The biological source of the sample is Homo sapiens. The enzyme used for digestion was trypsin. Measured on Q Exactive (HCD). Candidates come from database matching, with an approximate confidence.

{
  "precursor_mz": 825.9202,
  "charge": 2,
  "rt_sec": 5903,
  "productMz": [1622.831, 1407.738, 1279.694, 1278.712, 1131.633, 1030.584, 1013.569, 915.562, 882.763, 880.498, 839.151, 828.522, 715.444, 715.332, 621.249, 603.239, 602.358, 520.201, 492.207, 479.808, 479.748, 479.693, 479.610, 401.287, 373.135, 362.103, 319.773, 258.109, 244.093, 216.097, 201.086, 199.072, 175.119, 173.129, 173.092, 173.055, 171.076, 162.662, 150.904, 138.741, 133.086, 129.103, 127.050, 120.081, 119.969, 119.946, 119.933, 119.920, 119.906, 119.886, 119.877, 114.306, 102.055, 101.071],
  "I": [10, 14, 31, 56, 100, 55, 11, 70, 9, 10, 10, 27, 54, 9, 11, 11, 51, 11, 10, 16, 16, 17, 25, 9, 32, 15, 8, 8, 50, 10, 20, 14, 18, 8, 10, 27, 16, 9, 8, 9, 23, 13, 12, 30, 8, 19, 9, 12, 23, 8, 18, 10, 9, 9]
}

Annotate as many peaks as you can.
* 175.119 = y1
* 401.287 = y3
* 602.358 = y5
* 715.444 = y6
* 828.522 = y7
* 915.562 = y8
* 1030.584 = y9
* 1131.633 = y10
* 1278.712 = y11
* 1407.738 = y12
* 173.055 = b2
* 244.093 = b3
* 373.135 = b4
* 520.201 = b5
* 621.249 = b6
* 1013.569 = y9-NH3
* 603.239 = b6-H2O
* 216.097 = a3
* 492.207 = a5
* 173.092 = int AE-CO
* 201.086 = int AE
* 258.109 = int GAE
* 102.055 = imm(E)
* 120.081 = imm(F)

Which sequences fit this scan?
1) N[Deamidated]GAEFTDSLISNLLR: 0.98

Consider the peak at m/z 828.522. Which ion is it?
m/z 828.522 = y7; the last 7 residues (LISNLLR), charge 1+.

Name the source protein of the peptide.
ATP-dependent RNA helicase DHX8 (DHX8, Q14562), residues 73 to 87.

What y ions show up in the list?
y1, y3, y5, y6, y7, y8, y9, y10, y11 and y12.

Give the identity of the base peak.
At m/z 1131.633: y10, corresponding to the last 10 residues (TDSLISNLLR), charge 1+.